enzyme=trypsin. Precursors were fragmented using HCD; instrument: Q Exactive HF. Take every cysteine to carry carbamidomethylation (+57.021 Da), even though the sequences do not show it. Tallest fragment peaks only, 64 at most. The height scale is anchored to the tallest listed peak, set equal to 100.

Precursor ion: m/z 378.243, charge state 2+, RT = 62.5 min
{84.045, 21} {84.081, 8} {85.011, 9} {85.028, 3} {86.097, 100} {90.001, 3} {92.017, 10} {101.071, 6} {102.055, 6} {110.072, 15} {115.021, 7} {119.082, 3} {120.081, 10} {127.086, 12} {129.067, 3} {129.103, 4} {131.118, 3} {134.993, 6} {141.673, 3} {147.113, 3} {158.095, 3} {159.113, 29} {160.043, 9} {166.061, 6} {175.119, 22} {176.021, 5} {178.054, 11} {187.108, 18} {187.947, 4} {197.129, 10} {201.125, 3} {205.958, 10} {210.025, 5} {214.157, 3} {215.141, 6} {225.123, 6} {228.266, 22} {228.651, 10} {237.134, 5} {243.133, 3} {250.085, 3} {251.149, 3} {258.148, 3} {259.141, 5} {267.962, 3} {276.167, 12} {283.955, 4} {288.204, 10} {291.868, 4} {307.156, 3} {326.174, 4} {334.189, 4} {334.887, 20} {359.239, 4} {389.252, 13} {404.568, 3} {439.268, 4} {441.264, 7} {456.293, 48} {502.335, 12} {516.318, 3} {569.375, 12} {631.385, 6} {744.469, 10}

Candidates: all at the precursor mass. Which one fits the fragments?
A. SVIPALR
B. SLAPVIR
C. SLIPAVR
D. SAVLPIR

Candidate A: SVIPALR. Compare the matched b and y ions: 7 for A, 3 for B, 2 for C and 3 for D.

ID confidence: 95%
Identified fragments: y1 (175.119) | y2 (288.204) | y3 (359.239) | y4 (456.293) | y4 2+ (228.651) | y5 (569.375) | b2 (187.108) | y1-NH3 (158.095) | y4-NH3 (439.268) | a2 (159.113) | immonium L/I (86.097)